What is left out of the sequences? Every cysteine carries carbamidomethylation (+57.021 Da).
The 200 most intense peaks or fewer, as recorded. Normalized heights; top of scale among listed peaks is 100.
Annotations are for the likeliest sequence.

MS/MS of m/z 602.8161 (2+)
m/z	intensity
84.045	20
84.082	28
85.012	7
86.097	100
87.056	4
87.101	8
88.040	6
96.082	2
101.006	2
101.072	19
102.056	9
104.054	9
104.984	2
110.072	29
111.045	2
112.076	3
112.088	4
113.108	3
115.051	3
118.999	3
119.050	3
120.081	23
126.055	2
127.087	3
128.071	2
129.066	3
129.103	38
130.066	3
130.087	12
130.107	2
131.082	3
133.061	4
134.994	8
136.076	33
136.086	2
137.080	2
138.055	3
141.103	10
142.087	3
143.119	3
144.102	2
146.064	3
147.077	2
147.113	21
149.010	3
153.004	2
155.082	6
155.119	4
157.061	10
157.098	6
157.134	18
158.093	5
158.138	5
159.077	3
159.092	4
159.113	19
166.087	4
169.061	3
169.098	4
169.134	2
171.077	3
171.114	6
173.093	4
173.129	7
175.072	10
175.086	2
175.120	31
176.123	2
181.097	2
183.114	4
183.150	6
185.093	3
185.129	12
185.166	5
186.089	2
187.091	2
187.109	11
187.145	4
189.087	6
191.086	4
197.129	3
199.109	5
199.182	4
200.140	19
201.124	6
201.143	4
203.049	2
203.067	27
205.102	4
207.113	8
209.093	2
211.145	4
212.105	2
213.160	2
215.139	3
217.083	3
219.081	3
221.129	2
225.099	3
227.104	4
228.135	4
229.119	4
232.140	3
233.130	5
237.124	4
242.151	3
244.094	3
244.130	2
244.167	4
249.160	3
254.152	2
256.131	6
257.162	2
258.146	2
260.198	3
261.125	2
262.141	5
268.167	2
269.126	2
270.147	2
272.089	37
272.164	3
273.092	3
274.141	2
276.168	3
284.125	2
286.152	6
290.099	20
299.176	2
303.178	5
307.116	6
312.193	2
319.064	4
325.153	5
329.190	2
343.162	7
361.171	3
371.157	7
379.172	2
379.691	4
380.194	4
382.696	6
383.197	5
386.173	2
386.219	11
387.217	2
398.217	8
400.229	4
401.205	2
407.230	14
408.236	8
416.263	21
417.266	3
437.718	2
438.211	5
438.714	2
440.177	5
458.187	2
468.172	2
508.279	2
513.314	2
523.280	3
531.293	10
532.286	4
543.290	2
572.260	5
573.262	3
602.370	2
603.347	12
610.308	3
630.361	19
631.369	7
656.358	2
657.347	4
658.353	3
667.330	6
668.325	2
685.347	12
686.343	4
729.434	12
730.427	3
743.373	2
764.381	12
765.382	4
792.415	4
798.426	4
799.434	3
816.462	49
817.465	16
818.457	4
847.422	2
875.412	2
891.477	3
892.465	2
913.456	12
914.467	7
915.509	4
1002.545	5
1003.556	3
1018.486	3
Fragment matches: immonium Q-NH3 84.045 | immonium L/I 86.097 | immonium L/I M+1 87.101 | immonium D 88.040 | immonium Q 101.072 | immonium R-NH3 112.088 | y1-NH3 158.093 | a2 175.072 | y1 175.120 | y1 M+1 176.123 | b2 203.067 | internal-SVS-H2O 256.131 | b3-H2O 272.089 | b3-H2O M+1 273.092 | internal-SVS 274.141 | y2-NH3 286.152 | b3 290.099 | y2 303.178 | b4-H2O 371.157 | internal-SVVD 401.205 | y3 416.263 | y3 M+1 417.266 | b5-H2O 458.187 | y4 531.293 | y5 630.361 | y5 M+1 631.369 | y6 729.434 | y7 816.462 | y7 M+1 817.465 | y9 1002.545 | y9 M+1 1003.556
Candidate peptides: {"SDSVSVVDIQR": "very high"}
Modifications: none
Molecular formula: C49H85N15O20
Calculated monoisotopic mass: 1203.6095 Da
Error: +6.7 ppm
Measured neutral mass: 1203.618 Da

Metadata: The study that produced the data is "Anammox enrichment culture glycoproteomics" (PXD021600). Species listed for the study: Candidatus Kuenenia stuttgartensis and Candidatus Brocadia sapporoensis. Conditions of this sample: material: enrichment culture biomass. Digestion of the proteins employed trypsin. These are HCD spectra acquired on Q Exactive.